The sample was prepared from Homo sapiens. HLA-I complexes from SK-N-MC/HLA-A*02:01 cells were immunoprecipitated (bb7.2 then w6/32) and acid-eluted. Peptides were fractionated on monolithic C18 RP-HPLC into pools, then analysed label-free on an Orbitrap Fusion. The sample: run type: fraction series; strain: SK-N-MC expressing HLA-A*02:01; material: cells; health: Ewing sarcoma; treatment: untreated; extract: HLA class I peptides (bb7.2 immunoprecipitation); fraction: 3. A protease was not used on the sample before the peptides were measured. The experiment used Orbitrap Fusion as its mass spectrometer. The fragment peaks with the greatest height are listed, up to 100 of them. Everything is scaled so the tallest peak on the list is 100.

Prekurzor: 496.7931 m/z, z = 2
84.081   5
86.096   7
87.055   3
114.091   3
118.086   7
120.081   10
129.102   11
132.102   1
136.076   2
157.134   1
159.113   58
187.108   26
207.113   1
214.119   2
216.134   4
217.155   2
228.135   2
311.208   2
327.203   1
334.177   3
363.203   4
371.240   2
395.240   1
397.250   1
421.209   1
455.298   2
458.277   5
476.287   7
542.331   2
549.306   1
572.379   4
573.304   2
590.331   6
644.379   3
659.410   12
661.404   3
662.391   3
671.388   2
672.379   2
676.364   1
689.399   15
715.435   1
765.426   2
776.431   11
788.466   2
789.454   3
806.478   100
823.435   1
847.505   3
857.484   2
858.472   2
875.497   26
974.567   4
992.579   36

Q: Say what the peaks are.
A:
| m/z | ion |
|---|---|
| 84.081 | imm K-NH3 |
| 86.096 | imm L/I |
| 87.055 | imm N |
| 118.086 | y1 |
| 120.081 | imm F |
| 159.113 | a2 |
| 187.108 | b2 |
| 214.119 | internal NV |
| 216.134 | internal SK |
| 217.155 | y2 |
| 228.135 | internal IN |
| 327.203 | internal INV |
| 334.177 | b3 |
| 363.203 | internal FSK |
| 421.209 | b4 |
| 455.298 | internal KINV |
| 476.287 | internal FSKI |
| 549.306 | b5 |
| 572.379 | y5 |
| 644.379 | b6-H2O |
| 659.410 | y6 |
| 662.391 | b6 |
| 776.431 | b7 |
| 788.466 | y7-H2O |
| 789.454 | y7-NH3 |
| 806.478 | y7 |
| 847.505 | a8 |
| 857.484 | b8-H2O |
| 858.472 | b8-NH3 |
| 875.497 | b8 |
| 992.579 | prec |

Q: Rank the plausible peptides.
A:
- SVFSKINVV (very strong)

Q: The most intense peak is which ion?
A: Ion: y7. m/z: 806.478. Corresponds to the last 7 residues (FSKINVV), charge 1+.